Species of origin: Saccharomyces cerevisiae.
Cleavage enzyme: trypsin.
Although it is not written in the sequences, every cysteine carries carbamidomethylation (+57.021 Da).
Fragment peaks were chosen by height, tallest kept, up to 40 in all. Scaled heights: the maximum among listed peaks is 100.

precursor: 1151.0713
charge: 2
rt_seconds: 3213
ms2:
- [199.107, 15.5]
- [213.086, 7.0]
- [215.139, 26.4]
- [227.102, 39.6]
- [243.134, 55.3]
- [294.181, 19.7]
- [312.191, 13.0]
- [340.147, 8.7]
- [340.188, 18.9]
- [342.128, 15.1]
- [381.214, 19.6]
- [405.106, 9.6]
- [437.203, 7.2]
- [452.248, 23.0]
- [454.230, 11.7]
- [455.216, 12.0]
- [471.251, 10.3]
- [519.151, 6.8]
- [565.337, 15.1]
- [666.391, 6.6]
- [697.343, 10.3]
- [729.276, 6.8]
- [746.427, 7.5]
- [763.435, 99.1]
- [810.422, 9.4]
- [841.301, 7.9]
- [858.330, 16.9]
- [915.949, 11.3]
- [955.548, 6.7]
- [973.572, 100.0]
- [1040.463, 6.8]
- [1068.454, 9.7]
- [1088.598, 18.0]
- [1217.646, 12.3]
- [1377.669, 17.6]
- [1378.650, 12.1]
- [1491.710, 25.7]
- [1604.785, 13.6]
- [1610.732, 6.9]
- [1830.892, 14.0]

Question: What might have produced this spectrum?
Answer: IELDPELNCEDPLPTLASFK
Confidence: 99%

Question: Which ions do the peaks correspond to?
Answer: 294.181 [y2]; 381.214 [y3]; 452.248 [y4]; 565.337 [y5]; 666.391 [y6]; 763.435 [y7]; 973.572 [y9]; 1088.598 [y10]; 1217.646 [y11]; 1377.669 [y12]; 1491.710 [y13]; 1604.785 [y14]; 1830.892 [y16]; 915.949 [y16++]; 243.134 [b2]; 471.251 [b4]; 697.343 [b6]; 810.422 [b7]; 955.548 [y9-H2O]; 215.139 [a2]; 199.107 [int(PT)]; 213.086 [int(DP)]; 227.102 [int(PE)]; 312.191 [int(LPT)]; 340.188 [int(PEL)]; 342.128 [int(DPE)]; 405.106 [int(CED)]; 454.230 [int(PELN)]; 455.216 [int(ELDP)]; 519.151 [int(NCED)]

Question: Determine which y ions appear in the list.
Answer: y2, y3, y4, y5, y6, y7, y9, y10, y11, y12, y13, y14 and y16.

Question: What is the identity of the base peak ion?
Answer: The annotation at m/z 973.572 is y9, which stands for the last 9 residues (PLPTLASFK), charge 1+.